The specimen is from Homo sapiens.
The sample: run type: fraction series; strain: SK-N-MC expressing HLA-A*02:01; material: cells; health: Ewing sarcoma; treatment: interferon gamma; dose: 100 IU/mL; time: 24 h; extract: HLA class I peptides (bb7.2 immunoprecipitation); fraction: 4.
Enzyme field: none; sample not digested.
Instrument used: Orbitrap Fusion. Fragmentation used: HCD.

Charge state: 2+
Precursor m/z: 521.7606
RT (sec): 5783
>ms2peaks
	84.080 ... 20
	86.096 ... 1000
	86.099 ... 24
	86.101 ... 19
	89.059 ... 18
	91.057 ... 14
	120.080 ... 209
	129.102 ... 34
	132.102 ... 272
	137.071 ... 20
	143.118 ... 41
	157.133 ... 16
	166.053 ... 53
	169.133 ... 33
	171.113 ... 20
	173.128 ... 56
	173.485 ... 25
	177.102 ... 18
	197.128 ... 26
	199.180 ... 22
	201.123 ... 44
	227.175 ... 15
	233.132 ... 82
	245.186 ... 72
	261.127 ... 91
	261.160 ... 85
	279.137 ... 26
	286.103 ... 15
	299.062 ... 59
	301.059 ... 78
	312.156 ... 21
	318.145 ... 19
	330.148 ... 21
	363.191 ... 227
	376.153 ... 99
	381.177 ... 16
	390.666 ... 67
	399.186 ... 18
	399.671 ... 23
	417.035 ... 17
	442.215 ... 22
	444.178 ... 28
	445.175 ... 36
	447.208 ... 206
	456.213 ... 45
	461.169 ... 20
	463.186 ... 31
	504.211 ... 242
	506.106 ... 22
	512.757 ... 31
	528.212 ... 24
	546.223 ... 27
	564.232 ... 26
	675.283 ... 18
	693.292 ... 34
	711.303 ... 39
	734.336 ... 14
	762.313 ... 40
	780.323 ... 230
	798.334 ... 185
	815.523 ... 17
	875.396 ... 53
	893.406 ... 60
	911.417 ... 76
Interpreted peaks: {"132.102": "y(1) +L", "245.186": "y(2) +I", "261.127": "b(2) +M[Oxidation]L", "376.153": "b(3) +D", "463.186": "b(4) +S", "564.232": "b(5) +T", "711.303": "b(6) +F", "798.334": "b(7) +S", "911.417": "b(8) +I", "227.175": "y(2)-H2O", "197.128": "b(2)-CH4SO", "312.156": "b(3)-CH4SO", "399.186": "b(4)-CH4SO", "445.175": "b(4)-H2O", "546.223": "b(5)-H2O", "693.292": "b(6)-H2O", "734.336": "b(7)-CH4SO", "780.323": "b(7)-H2O", "893.406": "b(8)-H2O", "233.132": "a(2)", "512.757": "prec-H2O++", "173.128": "int(SI-CO)", "201.123": "int(SI)", "86.096": "immonium L/I", "120.080": "immonium F"}
Match: M[Oxidation]LDSTFSIL (very high, 99%)
Modifications: oxidation on M1
Monoisotopic mass: 1041.5052 Da
Mass error: +1.3 ppm
Matched intensity: 61%
Bond coverage: 7 of 8
From protein: E3 ubiquitin-protein ligase RNF213 (RNF213, Q63HN8)
Taxon: Homo sapiens
Observed mass: 1041.507 Da